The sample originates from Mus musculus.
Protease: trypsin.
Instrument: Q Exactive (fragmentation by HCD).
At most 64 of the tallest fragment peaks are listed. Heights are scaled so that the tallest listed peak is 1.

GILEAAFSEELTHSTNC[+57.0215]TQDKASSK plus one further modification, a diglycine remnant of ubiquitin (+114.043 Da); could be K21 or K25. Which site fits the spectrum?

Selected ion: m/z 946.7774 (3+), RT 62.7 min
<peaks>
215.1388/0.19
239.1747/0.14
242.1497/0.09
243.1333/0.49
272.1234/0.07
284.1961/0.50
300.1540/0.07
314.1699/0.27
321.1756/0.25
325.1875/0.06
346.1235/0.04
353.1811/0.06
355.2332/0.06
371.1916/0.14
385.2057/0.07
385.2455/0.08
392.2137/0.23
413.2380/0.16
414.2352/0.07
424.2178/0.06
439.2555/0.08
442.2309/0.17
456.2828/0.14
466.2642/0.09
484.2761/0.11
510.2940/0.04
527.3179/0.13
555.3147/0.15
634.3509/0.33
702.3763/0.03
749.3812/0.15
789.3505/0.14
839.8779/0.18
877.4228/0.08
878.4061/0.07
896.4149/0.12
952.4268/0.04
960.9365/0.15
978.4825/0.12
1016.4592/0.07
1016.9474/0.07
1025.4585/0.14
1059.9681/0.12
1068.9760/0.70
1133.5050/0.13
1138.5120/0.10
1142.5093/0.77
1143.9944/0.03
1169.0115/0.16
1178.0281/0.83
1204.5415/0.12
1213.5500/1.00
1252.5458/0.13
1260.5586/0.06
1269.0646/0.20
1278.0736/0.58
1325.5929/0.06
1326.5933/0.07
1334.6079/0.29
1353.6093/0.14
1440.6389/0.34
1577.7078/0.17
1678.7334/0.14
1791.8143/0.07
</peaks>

With the modification on K21 there is a fit to y3 at 321.1756 and y4 at 392.2137; with it on K25 there is not. K21 bears the modification, and the peptide is GILEAAFSEELTHSTNC[+57.0215]TQDK[+114.0429]ASSK.

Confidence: 99%
Labelled peaks: 321.18 = y3 | 392.21 = y4 | 634.35 = y5 | 749.38 = y6 | 978.48 = y8 | 1138.51 = y9 | 1252.55 = y10 | 1353.61 = y11 | 1440.64 = y12 | 1577.71 = y13 | 789.35 = y13(2+) | 1678.73 = y14 | 839.88 = y14(2+) | 1791.81 = y15 | 896.41 = y15(2+) | 960.94 = y16(2+) | 1025.46 = y17(2+) | 1068.98 = y18(2+) | 1142.51 = y19(2+) | 1178.03 = y20(2+) | 1213.55 = y21(2+) | 1278.07 = y22(2+) | 1334.61 = y23(2+) | 284.20 = b3 | 413.24 = b4 | 484.28 = b5 | 555.31 = b6 | 702.38 = b7 | 952.43 = y16-NH3(2+) | 1016.46 = y17-H2O(2+) | 1016.95 = y17-NH3(2+) | 1059.97 = y18-H2O(2+) | 1133.51 = y19-H2O(2+) | 1169.01 = y20-H2O(2+) | 1204.54 = y21-H2O(2+) | 1269.06 = y22-H2O(2+) | 1325.59 = y23-H2O(2+) | 466.26 = b5-H2O | 385.25 = a4 | 456.28 = a5 | 527.32 = a6 | 215.14 = internal LT | 243.13 = internal LE | 272.12 = internal EAA | 314.17 = internal LEA | 346.12 = internal SEE | 385.21 = internal LEAA